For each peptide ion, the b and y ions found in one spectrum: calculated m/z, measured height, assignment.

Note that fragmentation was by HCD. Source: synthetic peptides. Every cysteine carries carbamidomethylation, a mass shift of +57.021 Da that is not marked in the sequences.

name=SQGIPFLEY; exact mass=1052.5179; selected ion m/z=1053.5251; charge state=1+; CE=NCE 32
m/z (Th)  I(rel)  Ion
668.329  1.00  y5
273.119  0.63  b3
216.098  0.29  b2
424.208  0.16  y3
386.203  0.10  b4
630.325  0.10  b6
311.124  0.05  y2
571.276  0.04  y4
743.409  0.03  b7
182.081  0.02  y1
//

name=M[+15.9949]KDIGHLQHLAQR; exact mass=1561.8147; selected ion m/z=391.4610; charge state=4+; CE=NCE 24
m/z (Th)  I(rel)  Ion
374.215  1.00  y3
538.769  0.45  b9^2
391.560  0.38  y10^3
433.254  0.32  y7^2
429.902  0.26  y11^3
487.299  0.26  y4
303.178  0.25  y2
334.858  0.22  y8^3
530.294  0.22  y9^2
501.783  0.19  y8^2
391.165  0.18  b3
312.682  0.14  y5^2
175.119  0.12  y1
244.153  0.12  y4^2
353.865  0.12  y9^3
359.515  0.11  b9^3
470.239  0.11  b8^2
472.600  0.10  y12^3
624.358  0.10  y5
349.668  0.08  b6^2
397.210  0.06  b10^3
644.349  0.05  y11^2
752.416  0.05  y6
276.138  0.04  b2
561.270  0.04  b5
586.836  0.04  y10^2
939.472  0.04  b8
376.712  0.03  y6^2
420.889  0.03  b11^3
406.210  0.02  b7^2
698.329  0.02  b6
865.500  0.02  y7
595.311  0.01  b10^2
811.413  0.01  b7
//

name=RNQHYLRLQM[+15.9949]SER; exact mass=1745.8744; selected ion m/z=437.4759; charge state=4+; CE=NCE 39
m/z (Th)  I(rel)  Ion
399.210  1.00  b3
175.119  0.85  y1
271.151  0.46  b2
536.269  0.43  b4
391.194  0.30  y3
268.638  0.25  b4^2
304.162  0.22  y2
350.170  0.15  b5^2
606.314  0.11  y9^2
484.762  0.10  b7^2
323.511  0.09  b7^3
406.712  0.07  b6^2
524.782  0.07  y8^2
605.334  0.07  b9^2
403.892  0.05  b9^3
468.240  0.05  y7^2
541.304  0.05  b8^2
699.332  0.04  b5
812.416  0.02  b6
968.517  0.02  b7
200.109  0.01  b3^2
//

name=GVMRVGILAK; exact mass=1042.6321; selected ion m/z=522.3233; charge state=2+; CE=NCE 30
m/z (Th)  I(rel)  Ion
826.497  1.00  b8
897.534  0.86  b9
147.113  0.80  y1
713.413  0.73  b7
218.150  0.65  y2
331.234  0.21  y3
887.549  0.11  y8
413.752  0.09  b8^2
600.329  0.09  b6
157.097  0.06  b2
357.210  0.06  b7^2
444.239  0.05  b4
501.340  0.05  y5
449.271  0.03  b9^2
543.307  0.03  b5
756.509  0.02  y7
//

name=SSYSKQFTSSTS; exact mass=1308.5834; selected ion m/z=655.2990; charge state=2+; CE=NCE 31
m/z (Th)  I(rel)  Ion
207.098  1.00  y2
972.463  0.50  y9
175.071  0.48  b2
929.436  0.41  b8
828.389  0.36  b7
681.320  0.35  b6
1016.468  0.33  b9
885.431  0.30  y8
425.167  0.24  b4
294.130  0.21  y3
338.135  0.18  b3
1135.527  0.17  y10
1103.500  0.16  b10
106.050  0.12  y1
553.262  0.11  b5
629.278  0.11  y6
381.162  0.10  y4
465.222  0.09  b8^2
482.209  0.09  y5
//

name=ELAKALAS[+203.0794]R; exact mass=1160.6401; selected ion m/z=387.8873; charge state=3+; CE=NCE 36
m/z (Th)  I(rel)  Ion
175.119  1.00  y1
243.134  0.44  b2
536.267  0.08  y3
626.387  0.05  b6
649.352  0.05  y4
//